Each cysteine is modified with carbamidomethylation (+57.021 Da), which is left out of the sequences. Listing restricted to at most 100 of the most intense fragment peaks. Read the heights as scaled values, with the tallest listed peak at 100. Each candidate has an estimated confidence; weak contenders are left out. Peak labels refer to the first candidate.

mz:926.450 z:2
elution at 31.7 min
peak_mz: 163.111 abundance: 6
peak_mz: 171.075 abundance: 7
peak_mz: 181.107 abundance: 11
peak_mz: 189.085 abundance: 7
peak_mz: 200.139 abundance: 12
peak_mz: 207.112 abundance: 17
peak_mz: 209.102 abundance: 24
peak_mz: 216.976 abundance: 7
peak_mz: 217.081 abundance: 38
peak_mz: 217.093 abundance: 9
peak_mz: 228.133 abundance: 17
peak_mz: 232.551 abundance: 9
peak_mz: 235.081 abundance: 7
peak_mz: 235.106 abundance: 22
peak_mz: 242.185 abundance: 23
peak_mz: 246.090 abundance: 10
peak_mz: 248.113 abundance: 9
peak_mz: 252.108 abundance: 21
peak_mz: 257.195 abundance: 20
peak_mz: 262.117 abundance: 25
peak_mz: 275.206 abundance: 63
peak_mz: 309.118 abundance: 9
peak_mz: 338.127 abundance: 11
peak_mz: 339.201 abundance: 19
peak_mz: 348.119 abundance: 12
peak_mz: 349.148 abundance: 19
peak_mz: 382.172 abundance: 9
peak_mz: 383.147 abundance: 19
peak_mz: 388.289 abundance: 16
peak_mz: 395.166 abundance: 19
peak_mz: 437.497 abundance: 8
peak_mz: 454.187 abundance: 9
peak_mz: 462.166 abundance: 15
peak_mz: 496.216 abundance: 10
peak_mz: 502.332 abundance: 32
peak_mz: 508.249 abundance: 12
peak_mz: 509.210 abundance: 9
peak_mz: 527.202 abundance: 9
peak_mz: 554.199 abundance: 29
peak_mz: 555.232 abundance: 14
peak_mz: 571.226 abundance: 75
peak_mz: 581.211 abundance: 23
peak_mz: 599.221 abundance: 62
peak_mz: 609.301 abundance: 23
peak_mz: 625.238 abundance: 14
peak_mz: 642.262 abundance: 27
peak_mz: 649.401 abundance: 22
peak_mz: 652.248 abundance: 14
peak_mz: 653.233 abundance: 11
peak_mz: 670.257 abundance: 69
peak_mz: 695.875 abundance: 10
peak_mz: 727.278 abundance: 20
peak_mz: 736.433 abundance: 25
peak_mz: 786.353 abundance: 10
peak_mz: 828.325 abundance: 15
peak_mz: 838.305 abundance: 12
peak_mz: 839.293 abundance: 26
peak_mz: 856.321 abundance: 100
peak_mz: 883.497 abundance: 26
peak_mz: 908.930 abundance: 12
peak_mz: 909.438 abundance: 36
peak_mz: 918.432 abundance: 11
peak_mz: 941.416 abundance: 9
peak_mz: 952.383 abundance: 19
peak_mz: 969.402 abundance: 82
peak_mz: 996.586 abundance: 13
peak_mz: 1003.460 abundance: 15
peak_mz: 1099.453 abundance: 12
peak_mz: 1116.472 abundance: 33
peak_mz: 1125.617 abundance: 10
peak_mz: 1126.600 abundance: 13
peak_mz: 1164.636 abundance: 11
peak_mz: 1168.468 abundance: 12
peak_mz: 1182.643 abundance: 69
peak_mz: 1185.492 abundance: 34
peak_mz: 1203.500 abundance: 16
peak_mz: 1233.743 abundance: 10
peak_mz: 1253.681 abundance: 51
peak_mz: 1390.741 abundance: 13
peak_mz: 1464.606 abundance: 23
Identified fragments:
181.107 internal HA-CO
189.085 a2
200.139 internal NL-CO
207.112 internal FS-CO
209.102 internal HA
217.081 b2
228.133 internal NL
235.106 internal FS
242.185 internal LK
246.090 internal MN
252.108 internal NH
257.195 y2-H2O
262.117 internal FN
275.206 y2
348.119 b3
349.148 internal SFN
382.172 internal FSF
383.147 internal MNH
388.289 y3
395.166 internal HAGE
454.187 internal MNHA
462.166 b4
496.216 internal FSFN
502.332 y4
571.226 a5
581.211 b5-H2O
599.221 b5
642.262 a6
649.401 y5
652.248 b6-H2O
653.233 b6-NH3
670.257 b6
695.875 y12^2
727.278 b7
736.433 y6
828.325 a8
838.305 b8-H2O
839.293 b8-NH3
856.321 b8
883.497 y7
952.383 b9-NH3
969.402 b9
996.586 y8
1099.453 b10-NH3
1116.472 b10
1125.617 y9
1164.636 y10-H2O
1182.643 y10
1185.492 b11-H2O
1203.500 b11
1253.681 y11
1390.741 y12
1464.606 b13
Call: TDMNHAGEIFSFNLKK (99%)
PTMs: none | Elemental formula: C82H126N22O25S | Calculated monoisotopic mass: 1850.8985 Da | Share of listed intensity explained: 80% | Bond coverage: 13 of 15 | Species: Flavobacterium johnsoniae | Residues whose order the peaks leave open: T1-D2

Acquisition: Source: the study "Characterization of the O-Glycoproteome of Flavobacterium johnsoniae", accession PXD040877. Origin (species): Flavobacterium johnsoniae UW101. Conditions of this sample: strain: UW101; material: soluble fraction; extract: SDS-PAGE gel bands, trypsin digest. Digest: trypsin. The spectra were recorded on Orbitrap Fusion Lumos.